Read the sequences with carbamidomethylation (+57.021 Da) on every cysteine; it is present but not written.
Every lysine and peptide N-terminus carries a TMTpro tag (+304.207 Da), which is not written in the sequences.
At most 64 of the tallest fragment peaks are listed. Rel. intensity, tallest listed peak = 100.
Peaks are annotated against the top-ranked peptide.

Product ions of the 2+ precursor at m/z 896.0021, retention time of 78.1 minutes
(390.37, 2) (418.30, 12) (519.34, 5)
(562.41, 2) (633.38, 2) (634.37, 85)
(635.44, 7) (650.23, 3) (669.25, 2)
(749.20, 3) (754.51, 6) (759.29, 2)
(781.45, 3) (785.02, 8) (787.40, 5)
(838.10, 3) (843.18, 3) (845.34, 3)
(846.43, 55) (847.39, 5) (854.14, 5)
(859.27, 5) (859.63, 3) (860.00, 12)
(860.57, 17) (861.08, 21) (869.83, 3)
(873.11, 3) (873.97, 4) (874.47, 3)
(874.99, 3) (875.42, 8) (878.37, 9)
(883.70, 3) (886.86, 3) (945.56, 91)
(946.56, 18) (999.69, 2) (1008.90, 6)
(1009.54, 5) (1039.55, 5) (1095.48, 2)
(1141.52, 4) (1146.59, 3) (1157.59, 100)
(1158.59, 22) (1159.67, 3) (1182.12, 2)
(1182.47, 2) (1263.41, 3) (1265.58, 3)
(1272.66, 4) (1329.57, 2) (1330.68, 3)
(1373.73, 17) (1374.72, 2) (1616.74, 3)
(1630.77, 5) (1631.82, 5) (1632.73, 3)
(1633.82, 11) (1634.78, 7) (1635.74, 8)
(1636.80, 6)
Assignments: 650.23 = y_6+, 945.56 = y_9+, 1157.59 = y_11+, 1272.66 = y_12+, 1373.73 = y_13+, 418.30 = b_1+, 519.34 = b_2+, 634.37 = b_3+, 846.43 = b_5+, 1141.52 = b_8+, 1616.74 = b_13+, 633.38 = y_6-NH3+, 390.37 = a_1+, 635.44 = b_3+ M+1, 847.39 = b_5+ M+1, 946.56 = y_9+ M+1, 1158.59 = y_11+ M+1, 1374.72 = y_13+ M+1
Leading candidate: LTDPDPVVAGYALR (confident, 99%)
Mods: only the fixed ones; Molecular formula: C75[13C]7H132N18[15N]2O24; Error: -0.1 ppm; Share of listed intensity explained: 65%; Organism: Streptomyces formicae; Precursor neutral mass: 1789.990 Da

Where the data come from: organism=Streptomyces formicae. Cleavage enzyme: trypsin. The mass spectrometer used was Orbitrap Eclipse, with CID as the fragmentation method. Fragment m/z values are accurate only to about 0.5.